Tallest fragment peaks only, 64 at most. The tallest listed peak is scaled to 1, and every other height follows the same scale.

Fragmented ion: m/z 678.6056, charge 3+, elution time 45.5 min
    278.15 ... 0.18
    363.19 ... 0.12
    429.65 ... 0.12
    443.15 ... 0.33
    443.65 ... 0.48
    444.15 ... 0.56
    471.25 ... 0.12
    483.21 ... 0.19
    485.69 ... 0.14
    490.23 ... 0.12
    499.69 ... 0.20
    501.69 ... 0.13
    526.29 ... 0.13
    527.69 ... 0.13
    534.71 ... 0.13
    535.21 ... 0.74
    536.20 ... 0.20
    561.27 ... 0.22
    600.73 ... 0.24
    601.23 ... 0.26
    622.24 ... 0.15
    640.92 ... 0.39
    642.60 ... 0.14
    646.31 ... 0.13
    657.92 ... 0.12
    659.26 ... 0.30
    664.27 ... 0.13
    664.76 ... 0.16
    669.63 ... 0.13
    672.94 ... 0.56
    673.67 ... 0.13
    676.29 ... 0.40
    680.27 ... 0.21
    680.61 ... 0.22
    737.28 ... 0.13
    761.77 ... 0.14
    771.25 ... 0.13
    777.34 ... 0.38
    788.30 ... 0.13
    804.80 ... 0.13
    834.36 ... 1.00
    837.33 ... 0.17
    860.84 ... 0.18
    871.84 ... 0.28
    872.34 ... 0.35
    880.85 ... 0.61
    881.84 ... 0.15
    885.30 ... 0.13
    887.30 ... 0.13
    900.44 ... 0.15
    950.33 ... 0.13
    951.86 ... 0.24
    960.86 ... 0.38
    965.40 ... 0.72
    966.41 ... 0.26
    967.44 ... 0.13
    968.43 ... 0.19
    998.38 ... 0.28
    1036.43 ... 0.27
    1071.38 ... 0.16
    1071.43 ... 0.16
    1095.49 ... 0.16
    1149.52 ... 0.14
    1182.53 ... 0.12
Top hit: LC[+57.0215]SVEQNLAM[+15.9949]GTDAEGER plus a calcium ion in place of two protons (+37.947 Da), site not determined [40%]; another sequence or form [60%]
Neutral mass: 2032.795 Da
Fragment ions: y(4) at 490.23, y(5) at 561.27, y(6) at 676.29, y(7) at 777.34, y(8) at 834.36, y(15)^2 at 837.33, y(16)^2 at 880.85, y(17)^2 at 960.86, y(17)^3 at 640.92, y(6)-NH3 at 659.26, y(16)-H2O^2 at 871.84, y(16)-NH3^2 at 872.34, y(17)-H2O^2 at 951.86, precursor-NH3^3 at 672.94

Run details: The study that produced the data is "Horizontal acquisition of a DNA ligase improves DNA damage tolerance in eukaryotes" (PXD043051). The sample was sourced from Adineta vaga. Experimental condition: material: whole animal soluble protein extract. Proteins were digested with trypsin. The instrument in this experiment was timsTOF Pro.